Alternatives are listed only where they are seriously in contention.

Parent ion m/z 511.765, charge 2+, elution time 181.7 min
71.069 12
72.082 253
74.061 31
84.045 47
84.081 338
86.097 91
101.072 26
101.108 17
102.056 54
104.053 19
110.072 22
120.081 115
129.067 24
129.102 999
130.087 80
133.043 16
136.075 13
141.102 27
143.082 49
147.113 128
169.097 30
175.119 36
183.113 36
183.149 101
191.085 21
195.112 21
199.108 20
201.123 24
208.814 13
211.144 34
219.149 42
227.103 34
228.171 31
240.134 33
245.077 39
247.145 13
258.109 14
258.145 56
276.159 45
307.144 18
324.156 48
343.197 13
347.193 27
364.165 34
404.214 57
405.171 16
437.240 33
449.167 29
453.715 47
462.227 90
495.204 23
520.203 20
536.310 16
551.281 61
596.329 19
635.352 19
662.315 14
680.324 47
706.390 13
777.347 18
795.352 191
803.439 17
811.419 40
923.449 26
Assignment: VKDEFGAEK
Confidence in the match: very strong, 99%
PTMs: none | Formula: C45H71N11O16 | Bonds covered: 8 of 8 | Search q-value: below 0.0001 | Organism: Felis catus | Measured neutral mass: 1021.515 Da
Peak annotations:
m/z 72.082: Imm-V
m/z 84.045: Imm-E-H2O
m/z 84.081: Imm-K-NH3
m/z 101.108: Imm-K
m/z 102.056: Imm-E
m/z 120.081: Imm-F
m/z 129.102: y1-H2O
m/z 130.087: y1-NH3
m/z 147.113: y1
m/z 211.144: b2-NH3
m/z 228.171: b2
m/z 258.109: internal GAE
m/z 258.145: y2-H2O
m/z 276.159: y2
m/z 343.197: b3
m/z 347.193: y3
m/z 404.214: y4
m/z 449.167: internal DEFG
m/z 453.715: y8-NH3^2
m/z 462.227: y8^2
m/z 551.281: y5
m/z 662.315: y6-H2O
m/z 680.324: y6
m/z 777.347: y7-H2O
m/z 795.352: y7
m/z 923.449: y8

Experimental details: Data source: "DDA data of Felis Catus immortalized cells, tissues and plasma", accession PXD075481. Sampled organism(s): Felis catus. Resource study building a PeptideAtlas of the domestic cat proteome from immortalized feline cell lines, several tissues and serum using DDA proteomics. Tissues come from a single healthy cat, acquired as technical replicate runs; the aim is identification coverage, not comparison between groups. Experimental condition: material: brain tissue; health: healthy. Proteolytic enzyme: trypsin. The instrument in this experiment was Q Exactive HF; ions were fragmented by HCD.